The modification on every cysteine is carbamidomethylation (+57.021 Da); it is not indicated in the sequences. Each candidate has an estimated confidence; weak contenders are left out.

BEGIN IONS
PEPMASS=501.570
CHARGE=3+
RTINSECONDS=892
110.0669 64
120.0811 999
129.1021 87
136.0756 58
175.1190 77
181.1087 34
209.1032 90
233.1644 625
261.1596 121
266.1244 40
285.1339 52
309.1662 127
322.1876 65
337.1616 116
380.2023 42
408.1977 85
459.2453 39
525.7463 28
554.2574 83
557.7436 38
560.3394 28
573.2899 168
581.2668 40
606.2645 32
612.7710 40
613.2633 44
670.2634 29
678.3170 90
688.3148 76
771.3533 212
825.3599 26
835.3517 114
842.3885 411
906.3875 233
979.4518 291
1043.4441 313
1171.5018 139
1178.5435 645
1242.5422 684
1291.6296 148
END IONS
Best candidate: FLAGAHAM(+15.99)DNHFR (99%)
Monoisotopic mass: 1501.6885 Da
Intensity explained: 91%
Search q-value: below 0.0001
Protein's organism: Sordaria macrospora
Stretches of unproven order: none
Assignments:
* 120.0811 = F immonium
* 175.1190 = y1
* 181.1087 = internal-AH-CO
* 209.1032 = internal-AH
* 233.1644 = a2
* 261.1596 = b2
* 266.1244 = internal-GAH
* 285.1339 = internal-HF
* 322.1876 = y2
* 337.1616 = internal-AGAH
* 408.1977 = b8++
* 459.2453 = y3
* 525.7463 = y9-CH4SO++
* 557.7436 = y9++
* 573.2899 = y4
* 612.7710 = y11-H2O++
* 613.2633 = y11-NH3++
* 678.3170 = y12++
* 688.3148 = y5
* 771.3533 = y6-CH4SO
* 835.3517 = y6
* 842.3885 = y7-CH4SO
* 906.3875 = y7
* 979.4518 = y8-CH4SO
* 1043.4441 = y8
* 1171.5018 = y10
* 1178.5435 = y11-CH4SO
* 1242.5422 = y11
* 1291.6296 = y12-CH4SO

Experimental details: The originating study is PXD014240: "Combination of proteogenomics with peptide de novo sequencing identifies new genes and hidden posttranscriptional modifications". Taxon: Sordaria macrospora. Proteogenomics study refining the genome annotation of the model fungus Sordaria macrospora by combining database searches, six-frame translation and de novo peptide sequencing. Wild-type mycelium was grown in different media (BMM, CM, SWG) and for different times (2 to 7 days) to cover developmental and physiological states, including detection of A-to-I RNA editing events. The sample: strain: R19027 (wild type); genotype: wild type; genome: PRJNA391581; material: mycelium; time: 7 days; medium: BMM liquid medium; method: trypsin digestion, pH 8. For digestion, trypsin was used.